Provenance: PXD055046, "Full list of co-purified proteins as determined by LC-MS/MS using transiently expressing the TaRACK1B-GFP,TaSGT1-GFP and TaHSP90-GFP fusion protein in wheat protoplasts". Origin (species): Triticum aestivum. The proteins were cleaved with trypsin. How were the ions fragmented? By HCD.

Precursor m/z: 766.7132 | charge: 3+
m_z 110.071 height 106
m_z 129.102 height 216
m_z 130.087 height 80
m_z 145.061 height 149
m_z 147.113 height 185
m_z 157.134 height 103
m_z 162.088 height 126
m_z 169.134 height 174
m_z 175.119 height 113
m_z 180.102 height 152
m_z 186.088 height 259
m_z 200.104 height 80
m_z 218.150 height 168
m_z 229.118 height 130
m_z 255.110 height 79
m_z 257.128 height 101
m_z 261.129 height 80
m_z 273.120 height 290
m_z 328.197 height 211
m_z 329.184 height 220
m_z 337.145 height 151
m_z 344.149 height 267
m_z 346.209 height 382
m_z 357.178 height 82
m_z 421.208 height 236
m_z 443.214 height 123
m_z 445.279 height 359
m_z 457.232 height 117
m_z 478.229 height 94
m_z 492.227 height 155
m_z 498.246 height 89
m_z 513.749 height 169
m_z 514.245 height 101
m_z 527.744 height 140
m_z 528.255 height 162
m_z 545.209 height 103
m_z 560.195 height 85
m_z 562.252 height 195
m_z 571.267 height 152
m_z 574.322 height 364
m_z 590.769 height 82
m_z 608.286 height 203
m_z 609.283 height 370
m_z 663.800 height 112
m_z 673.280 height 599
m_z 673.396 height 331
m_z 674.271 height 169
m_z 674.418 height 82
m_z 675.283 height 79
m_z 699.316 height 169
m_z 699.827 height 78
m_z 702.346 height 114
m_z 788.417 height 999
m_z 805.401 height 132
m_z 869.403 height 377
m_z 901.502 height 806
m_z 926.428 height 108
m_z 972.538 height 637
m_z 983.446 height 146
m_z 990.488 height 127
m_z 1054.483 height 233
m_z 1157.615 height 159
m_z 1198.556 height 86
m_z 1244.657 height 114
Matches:
1. IM(ox)M(ox)HQPVGGASGQALDVEVQAK, probability 99%
PTMs: oxidation on M2 and oxidation on M3
Elemental formula: C96H160N28O33S2
Theoretical neutral mass: 2297.1144 Da
Precursor mass error: +1.5 ppm
Share of listed intensity explained: 80%
Bond coverage: 16 of 21
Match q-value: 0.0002
Neutral mass: 2297.118 Da
Order not shown by the fragments: I1-M2, M3-Q5, P6-V7, G12-Q13
Peak assignments: 788.42 y_7, 901.50 y_8, 972.54 y_9, 673.28 b_5, 346.21 y_3, 869.40 b_7, 609.28 b_5-64, 574.32 y_5, 445.28 y_4, 673.40 y_6, 273.12 internal SGQ, 344.15 internal DVE, 186.09 internal GQ, 1054.48 b_10, 329.18 y_3-17, 129.10 y_1-18, 328.20 y_6-18^2, 562.25 b_11-18^2, 147.11 y_1, 699.32 b_14^2, 218.15 y_2, 1157.62 y_11, 492.23 b_9^2, 571.27 b_11^2, 337.15 b_5^2, 145.06 internal SG, 983.45 b_9, 527.74 b_10^2, 805.40 b_7-64, 229.12 internal LD, 990.49 b_10-64, 443.21 internal DVEV, 457.23 internal LDVE, 1244.66 y_12, 663.80 b_13^2, 926.43 b_8, 110.07 imm(H), 560.20 internal M(ox)M(ox)HQ, 357.18 internal EVQ, 590.77 b_12-18^2, 130.09 y_1-17, 200.10 internal QA, 261.13 b_2, 255.11 internal SGQ-18